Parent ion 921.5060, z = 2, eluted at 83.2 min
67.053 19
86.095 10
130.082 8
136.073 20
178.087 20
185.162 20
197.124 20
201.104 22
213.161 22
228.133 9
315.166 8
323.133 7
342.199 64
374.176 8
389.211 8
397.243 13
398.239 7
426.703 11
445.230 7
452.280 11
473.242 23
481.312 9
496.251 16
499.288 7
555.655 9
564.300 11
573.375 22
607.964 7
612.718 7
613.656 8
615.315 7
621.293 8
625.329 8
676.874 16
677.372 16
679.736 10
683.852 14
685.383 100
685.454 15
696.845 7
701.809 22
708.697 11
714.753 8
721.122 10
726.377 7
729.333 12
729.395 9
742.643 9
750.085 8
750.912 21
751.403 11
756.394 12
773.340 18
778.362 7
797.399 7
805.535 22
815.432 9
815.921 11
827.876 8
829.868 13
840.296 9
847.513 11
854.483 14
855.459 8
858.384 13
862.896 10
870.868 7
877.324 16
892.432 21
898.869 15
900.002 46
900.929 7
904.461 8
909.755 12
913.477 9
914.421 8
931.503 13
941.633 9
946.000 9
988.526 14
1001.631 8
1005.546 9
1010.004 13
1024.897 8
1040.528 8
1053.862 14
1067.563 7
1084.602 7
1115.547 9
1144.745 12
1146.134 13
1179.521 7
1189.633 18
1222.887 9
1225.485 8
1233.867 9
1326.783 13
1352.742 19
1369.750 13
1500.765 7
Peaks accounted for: {"immonium L/I": 86.095, "a2": 185.162, "b2": 213.161, "b3": 342.199, "b4": 473.242, "b10²⁺": 564.300, "y13-NH3²⁺": 676.874, "y13-NH3²⁺ isotope": 677.372, "y13²⁺": 685.383, "y14²⁺": 750.912, "b14²⁺": 756.394, "y15²⁺": 815.432, "b7": 854.483, "y9": 931.503, "y10": 988.526, "b9": 1040.528, "y11-NH3": 1084.602, "y13-NH3": 1352.742, "y13": 1369.750}
Sequences that fit:
1) IVEMPK[Carbamyl]LGESAAIEALK (0.40)
2) LVEMPK[Carbamyl]LGESAAIEAIK (0.40)
These differ only by I and L, which have the same mass.

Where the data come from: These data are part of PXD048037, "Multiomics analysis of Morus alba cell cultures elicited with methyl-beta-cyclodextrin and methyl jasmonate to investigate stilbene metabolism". The sample comes from Morus alba. Recorded for this sample: material: suspension culture cells; extract: total protein, phenol extraction, tryptic digest. Proteins were digested with trypsin. Instrument = 6550 iFunnel Q-TOF LC/MS; fragmentation = CID.